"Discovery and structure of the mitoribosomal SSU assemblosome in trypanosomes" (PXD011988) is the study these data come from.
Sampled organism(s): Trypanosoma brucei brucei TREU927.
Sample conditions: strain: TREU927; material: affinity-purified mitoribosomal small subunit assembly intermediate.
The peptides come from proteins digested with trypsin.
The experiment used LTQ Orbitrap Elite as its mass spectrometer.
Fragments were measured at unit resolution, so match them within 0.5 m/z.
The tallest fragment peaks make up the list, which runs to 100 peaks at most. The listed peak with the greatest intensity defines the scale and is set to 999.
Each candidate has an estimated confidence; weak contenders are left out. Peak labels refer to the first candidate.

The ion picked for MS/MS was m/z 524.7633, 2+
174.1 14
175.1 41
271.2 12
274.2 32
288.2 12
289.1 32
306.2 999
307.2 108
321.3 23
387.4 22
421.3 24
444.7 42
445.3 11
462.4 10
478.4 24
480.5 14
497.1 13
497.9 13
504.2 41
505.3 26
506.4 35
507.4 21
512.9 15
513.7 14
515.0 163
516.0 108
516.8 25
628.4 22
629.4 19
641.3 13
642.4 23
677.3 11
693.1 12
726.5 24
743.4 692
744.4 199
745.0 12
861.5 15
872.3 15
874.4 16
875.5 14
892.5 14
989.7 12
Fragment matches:
306.2: y2
743.4: b6
744.4: b6 13C
175.1: y1
289.1: y2-NH3
421.3: y3
628.4: b5
Best candidate: RQTLEDMR [95%]
Elemental formula: C41H73N15O15S
Theoretical neutral mass: 1047.5131 Da
Precursor error: -1.0 ppm
Intensity explained: 67%
Backbone bonds with an ion: 3 of 7
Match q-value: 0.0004
Source protein: Polyadenylate-binding protein (Tb09.211.2150, Q38DU2)
Protein's organism: Trypanosoma brucei
Order taken from the database: R1-E5